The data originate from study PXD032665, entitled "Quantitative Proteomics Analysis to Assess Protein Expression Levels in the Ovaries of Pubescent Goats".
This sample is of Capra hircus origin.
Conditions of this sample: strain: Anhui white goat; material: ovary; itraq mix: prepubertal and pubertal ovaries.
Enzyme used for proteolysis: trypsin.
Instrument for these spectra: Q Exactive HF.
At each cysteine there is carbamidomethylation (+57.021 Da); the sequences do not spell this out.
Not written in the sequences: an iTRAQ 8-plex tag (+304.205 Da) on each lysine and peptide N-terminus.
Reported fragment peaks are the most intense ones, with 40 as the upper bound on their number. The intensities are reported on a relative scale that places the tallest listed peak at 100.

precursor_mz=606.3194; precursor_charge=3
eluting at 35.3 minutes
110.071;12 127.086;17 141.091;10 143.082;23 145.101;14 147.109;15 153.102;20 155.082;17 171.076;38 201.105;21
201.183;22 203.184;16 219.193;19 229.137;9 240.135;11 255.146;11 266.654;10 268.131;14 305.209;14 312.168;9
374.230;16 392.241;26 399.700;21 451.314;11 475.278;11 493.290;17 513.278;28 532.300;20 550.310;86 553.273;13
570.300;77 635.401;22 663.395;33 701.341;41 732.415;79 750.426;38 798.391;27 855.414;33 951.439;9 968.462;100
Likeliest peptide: STGISVP[+15.9949]GPMGPSGPR (95%)
Intensity explained: 79%
Bond coverage: 11 of 15
Observed mass: 1815.936 Da
Assignments:
ion	m/z
y10	968.462
b3	550.310
b5-18	732.415
y6	570.300
y7	701.341
b5	750.426
internal-P[+15.9949]G	171.076
y9	855.414
b4	663.395
y5	513.278
y8	798.391
b1	392.241
internal-P[+15.9949]G-28	143.082
a4	635.401
y8^2	399.700
b3-18	532.300
internal-GP	155.082
internal-GP-28	127.086
b2	493.290
internal-P[+15.9949]GP	268.131
y6-17	553.273
b2-18	475.278
y2-17	255.146
y10-17	951.439
y3-17	312.168